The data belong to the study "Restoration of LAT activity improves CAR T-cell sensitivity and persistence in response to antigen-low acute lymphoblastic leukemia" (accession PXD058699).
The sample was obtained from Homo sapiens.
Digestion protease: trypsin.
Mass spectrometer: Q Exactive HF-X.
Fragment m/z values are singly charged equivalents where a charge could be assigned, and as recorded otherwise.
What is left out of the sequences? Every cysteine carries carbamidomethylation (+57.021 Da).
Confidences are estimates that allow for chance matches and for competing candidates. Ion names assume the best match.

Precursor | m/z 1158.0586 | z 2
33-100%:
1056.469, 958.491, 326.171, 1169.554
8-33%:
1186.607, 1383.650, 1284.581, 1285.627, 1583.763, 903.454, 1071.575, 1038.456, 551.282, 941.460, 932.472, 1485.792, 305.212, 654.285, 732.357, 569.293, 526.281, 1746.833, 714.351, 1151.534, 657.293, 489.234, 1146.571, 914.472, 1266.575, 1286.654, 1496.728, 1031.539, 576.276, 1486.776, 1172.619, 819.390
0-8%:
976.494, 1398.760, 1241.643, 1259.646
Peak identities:
y3	305.212
y6	657.293
y10	1056.469
y11	1169.554
y12	1284.581
y13	1383.650
y14	1496.728
y15	1583.763
y16	1746.833
b6	569.293
b7	732.357
b8	819.390
b9	932.472
b10	1031.539
b11	1146.571
b12	1259.646
y10-H3PO4	958.491
y10-H2O	1038.456
y11-H3PO4	1071.575
y11-H2O	1151.534
y11-H2O^2+	576.276
y12-H3PO4	1186.607
y12-H2O	1266.575
y14-H3PO4	1398.760
y15-H3PO4	1485.792
b6-H2O	551.282
b7-H2O	714.351
b9-H2O	914.472
b12-H2O	1241.643
internal-PLD	326.171
internal-PLDY	489.234
Leading candidate: VGSPLDYSLVDLPSTNGQS(ph)PGK(+4)
Match probability: 0.90
Precursor error: -0.2 ppm
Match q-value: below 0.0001
Protein: Remodeling and spacing factor 1 (RSF1, Q96T23)
Position in protein: 1357-1378
Organism: Homo sapiens
Measured neutral mass: 2314.103 Da